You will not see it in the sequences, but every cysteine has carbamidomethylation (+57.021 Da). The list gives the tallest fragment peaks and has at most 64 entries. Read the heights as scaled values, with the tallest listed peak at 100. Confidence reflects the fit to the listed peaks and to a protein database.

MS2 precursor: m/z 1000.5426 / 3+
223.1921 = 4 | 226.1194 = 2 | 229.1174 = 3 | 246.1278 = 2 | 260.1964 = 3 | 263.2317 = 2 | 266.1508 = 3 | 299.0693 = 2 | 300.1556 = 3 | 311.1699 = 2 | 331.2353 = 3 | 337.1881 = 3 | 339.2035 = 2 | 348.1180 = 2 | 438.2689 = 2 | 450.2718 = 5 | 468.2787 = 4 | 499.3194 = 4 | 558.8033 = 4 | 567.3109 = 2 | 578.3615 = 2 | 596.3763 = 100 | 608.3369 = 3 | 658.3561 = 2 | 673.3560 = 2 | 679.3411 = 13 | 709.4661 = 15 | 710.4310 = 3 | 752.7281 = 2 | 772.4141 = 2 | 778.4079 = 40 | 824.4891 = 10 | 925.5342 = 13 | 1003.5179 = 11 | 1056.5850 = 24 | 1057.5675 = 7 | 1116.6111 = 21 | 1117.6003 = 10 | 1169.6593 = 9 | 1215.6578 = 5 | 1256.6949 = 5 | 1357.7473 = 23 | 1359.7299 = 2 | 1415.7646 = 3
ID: VAEIHEVPAGIVEAQVTSIMTDLPPAAIK
Probability: 0.99
Modifications: none; Precursor error: +0.4 ppm; Cleavages seen: 19 of 28; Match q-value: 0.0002; Species: Nitrososphaera viennensis; Measured neutral mass: 2998.606 Da; Stretches of unproven order: V1-E3, I4-E6, P8-G10, E13-A14, P25-A26, I28-K29
What each peak is: 226.12 -> int PAG; 229.12 -> int EV; 260.20 -> y2; 266.15 -> int PPA; 300.16 -> b3; 331.24 -> y3; 337.19 -> int PPAA; 339.20 -> int PAGI; 438.27 -> int PAGIV; 450.27 -> int PPAAI; 499.32 -> y5; 558.80 -> b11(2+); 567.31 -> int PAGIVE; 596.38 -> y6; 608.34 -> b12(2+); 679.34 -> b6; 709.47 -> y7; 772.41 -> b15(2+); 778.41 -> b7; 824.49 -> y8; 925.53 -> y9; 1003.52 -> b10; 1056.59 -> y10; 1116.61 -> b11; 1169.66 -> y11; 1215.66 -> b12; 1256.69 -> y12; 1357.75 -> y13; 1415.76 -> b14

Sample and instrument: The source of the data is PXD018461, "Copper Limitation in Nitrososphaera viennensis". The sample comes from Nitrososphaera viennensis EN76. The study examines how the soil ammonia-oxidizing archaeon Nitrososphaera viennensis responds to copper limitation induced by the chelator TETA. Transcriptomics compared copper-limited and copper-replete cultures. Proteomics covered only two copper-limited cultures harvested on day 13, with no control proteomes. Sample details: strain: EN76; material: cells; treatment: copper limitation (TETA chelator); time: 13 days; extract: TRIzol protein extract. Protein digestion was performed with trypsin. Mass spectrometer used: Q Exactive Plus. These are deconvoluted peaks, so an ion of higher charge, the precursor included, can appear at its 1+ m/z.